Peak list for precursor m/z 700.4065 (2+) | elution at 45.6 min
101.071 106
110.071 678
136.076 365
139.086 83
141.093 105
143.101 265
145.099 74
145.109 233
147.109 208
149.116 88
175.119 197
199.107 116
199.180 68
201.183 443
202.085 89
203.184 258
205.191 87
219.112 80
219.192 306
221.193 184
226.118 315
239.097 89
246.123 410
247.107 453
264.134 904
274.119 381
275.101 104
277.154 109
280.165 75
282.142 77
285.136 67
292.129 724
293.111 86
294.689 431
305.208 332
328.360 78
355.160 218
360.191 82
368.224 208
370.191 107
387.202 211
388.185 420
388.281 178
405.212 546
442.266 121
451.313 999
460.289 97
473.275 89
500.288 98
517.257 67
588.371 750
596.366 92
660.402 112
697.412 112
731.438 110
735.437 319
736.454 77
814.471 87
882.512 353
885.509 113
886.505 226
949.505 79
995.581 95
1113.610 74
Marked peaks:
- 451.313: y1
- 264.134: a2
- 588.371: y2
- 292.129: b2
- 110.071: immonium H
- 405.212: b3
- 388.185: b3-NH3
- 274.119: b2-H2O
- 136.076: immonium Y
- 882.512: y4
- 735.437: y3
- 387.202: b3-H2O
- 277.154: int(YL)
- 101.071: a1
- 275.101: b2-NH3
- 500.288: b4-H2O
- 995.581: y5
- 949.505: b7
Proposed sequence: QYLLFFHK[+304.2054] (very strong)
Modifications: an iTRAQ 8-plex tag on K8 | Formula: C63[13C]7H102N15[15N]O14 | Calculated mass: 1398.7967 Da | Mass error: +1.3 ppm | Bond coverage: 6 of 7

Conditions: The digest was prepared with trypsin. Note that the instrument was Q Exactive.